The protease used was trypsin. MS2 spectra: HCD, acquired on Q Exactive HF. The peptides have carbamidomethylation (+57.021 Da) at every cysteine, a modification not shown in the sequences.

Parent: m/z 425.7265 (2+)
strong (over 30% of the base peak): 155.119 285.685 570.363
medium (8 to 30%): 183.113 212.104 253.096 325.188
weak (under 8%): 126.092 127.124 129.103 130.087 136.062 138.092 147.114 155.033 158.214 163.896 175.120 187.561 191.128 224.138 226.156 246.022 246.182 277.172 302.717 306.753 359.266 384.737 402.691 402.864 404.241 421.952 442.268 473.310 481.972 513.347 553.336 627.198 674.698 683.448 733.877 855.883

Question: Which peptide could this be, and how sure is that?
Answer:
#1 S(ph)IPNIVK (confidence 95%)

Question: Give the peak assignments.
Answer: 570.363 y5, 285.685 y5²⁺, 183.113 b2-H3PO4, 253.096 a2, 325.188 internal-IPN, 212.104 internal-PN, 147.114 y1, 473.310 y4, 129.103 y1-H2O, 130.087 y1-NH3, 553.336 y5-NH3, 359.266 y3, 277.172 y5-NH3²⁺, 683.448 y6, 246.182 y2